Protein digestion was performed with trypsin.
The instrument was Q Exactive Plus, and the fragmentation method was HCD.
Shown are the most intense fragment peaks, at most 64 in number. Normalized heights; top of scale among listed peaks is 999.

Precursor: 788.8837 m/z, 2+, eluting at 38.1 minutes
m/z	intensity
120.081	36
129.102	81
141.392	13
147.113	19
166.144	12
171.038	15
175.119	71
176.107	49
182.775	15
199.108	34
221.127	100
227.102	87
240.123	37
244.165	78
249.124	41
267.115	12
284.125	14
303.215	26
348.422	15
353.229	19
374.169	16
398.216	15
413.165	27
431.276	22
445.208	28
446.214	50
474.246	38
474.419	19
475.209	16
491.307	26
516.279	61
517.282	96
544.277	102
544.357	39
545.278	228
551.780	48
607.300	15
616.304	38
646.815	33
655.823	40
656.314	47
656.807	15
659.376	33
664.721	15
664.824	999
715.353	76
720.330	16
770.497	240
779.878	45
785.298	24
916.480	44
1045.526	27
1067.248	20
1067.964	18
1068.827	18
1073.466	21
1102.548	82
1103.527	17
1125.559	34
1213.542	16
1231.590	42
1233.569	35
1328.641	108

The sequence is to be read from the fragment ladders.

Precursor at m/z 788.8837 and 2+, hence neutral mass 1575.753 Da.

y series, read from the C-terminus, starting from water plus a proton (19.018):
y1 175.119: +156.101 = R
y2 303.215: +128.096 = K
y3 431.276: +128.061 = Q
y4 544.357: +113.081 = L/I
y5 659.376: +115.019 = D
y7 916.480: +257.104 = a mass that would fit A + W, or E + Q
y8 1045.526: +129.046 = E
y9 1102.548: +57.022 = G
y10 1231.590: +129.042 = E
y11 1328.641: +97.051 = P
From the final y ion to the whole peptide (MH+): 248.12 = a mass that would fit F + T

From these steps alone: (248.12 Da)PEGE(257.104 Da)DLQKR. L stands for leucine or isoleucine, which have the same mass.

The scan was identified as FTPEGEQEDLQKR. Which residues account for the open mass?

FT accounts for the 248.12 gap (calc. 248.116).
QE accounts for the 257.104 gap (calc. 257.101).
The whole peptide comes to 1575.753 Da, against 1575.753 measured.

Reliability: very high
Fragment ions: F immonium 120.081, y1 175.119, TP internal 199.108, a2 221.127, PE internal 227.102, b2 249.124, PEG internal 284.125, y2 303.215, PEGE internal 413.165, y3 431.276, y4 544.357, y9^2 551.780, y10-H2O^2 607.300, y10^2 616.304, y11-H2O^2 655.823, y11-NH3^2 656.314, y5 659.376, y11^2 664.824, y12^2 715.353, prec-H2O^2 779.878, y7 916.480, y8 1045.526, y9 1102.548, y10 1231.590, y11 1328.641